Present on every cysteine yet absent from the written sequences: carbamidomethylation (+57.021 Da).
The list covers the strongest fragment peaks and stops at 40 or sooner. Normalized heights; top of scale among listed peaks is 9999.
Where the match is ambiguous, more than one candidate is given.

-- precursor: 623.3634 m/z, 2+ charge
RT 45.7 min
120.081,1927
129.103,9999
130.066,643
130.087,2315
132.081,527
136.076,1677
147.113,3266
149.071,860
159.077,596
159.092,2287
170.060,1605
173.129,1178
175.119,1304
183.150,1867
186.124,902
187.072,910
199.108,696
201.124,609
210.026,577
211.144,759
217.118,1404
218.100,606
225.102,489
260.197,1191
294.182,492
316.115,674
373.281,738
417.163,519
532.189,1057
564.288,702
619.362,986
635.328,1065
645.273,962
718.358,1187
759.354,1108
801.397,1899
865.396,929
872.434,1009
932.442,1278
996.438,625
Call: KGTFGKPLTVTP [fairly confident, 85%]; alternatively KVDTGEEIILK picked at isotope +1 [doubtful, 5%]
Calculated mass: 1244.7129 Da
Precursor error: -0.5 ppm
Bonds covered: 3 of 11
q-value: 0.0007
Neutral mass: 1244.712 Da
Order not shown by the fragments: K1-G2, T3-K6, P7-V10, T11-P12
Peak annotations for the leading candidate:
mz,ion
120.081,imm. F
217.118,y2
619.362,b6
186.124,b2
199.108,y2-H2O

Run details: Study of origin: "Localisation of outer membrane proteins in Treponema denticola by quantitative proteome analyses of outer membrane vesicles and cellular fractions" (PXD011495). The sample was taken from Treponema denticola ATCC 35405. Sample details: strain: ATCC 35405. Protease: trypsin. Instrument and fragmentation method: Q Exactive, HCD.